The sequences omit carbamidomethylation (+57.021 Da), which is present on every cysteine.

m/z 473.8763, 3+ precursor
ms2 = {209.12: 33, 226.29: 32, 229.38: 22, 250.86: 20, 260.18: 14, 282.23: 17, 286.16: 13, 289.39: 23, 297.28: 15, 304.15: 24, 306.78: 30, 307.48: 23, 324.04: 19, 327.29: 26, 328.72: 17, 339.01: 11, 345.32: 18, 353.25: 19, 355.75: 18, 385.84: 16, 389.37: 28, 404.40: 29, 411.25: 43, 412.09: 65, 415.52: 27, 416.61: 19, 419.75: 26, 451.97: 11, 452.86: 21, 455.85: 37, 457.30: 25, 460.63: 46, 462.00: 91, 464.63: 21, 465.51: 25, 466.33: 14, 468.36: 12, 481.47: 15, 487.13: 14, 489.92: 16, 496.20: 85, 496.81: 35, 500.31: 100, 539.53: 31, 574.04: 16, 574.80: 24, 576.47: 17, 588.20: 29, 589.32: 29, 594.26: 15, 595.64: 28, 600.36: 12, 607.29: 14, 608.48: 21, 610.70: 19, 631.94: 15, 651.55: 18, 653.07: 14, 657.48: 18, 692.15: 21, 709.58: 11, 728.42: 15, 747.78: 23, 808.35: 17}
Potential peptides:
1. DKPS[+79.9663]LADLAAHDS - 0.99
Modifications: phosphorylation on S4; Elemental formula: C56H91N16O25P; Bonds covered: 6 of 12
Peak identities:
m/z 500.31: y5+
m/z 496.20: b9++
m/z 460.63: b8++
m/z 404.40: b7++
m/z 307.48: y6++
m/z 728.42: y7+
m/z 653.07: y12++
m/z 600.36: b11++

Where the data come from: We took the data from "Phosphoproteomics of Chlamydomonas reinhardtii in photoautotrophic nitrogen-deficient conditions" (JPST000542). Conditions of this sample: organism: Chlamydomonas reinhardtii; material: cells; medium: photoautotrophic, nitrogen-deficient, air with 5% CO2. For digestion, trypsin was used. Data were collected on LTQ Orbitrap. MS2 resolution: low (0.5 m/z tolerance).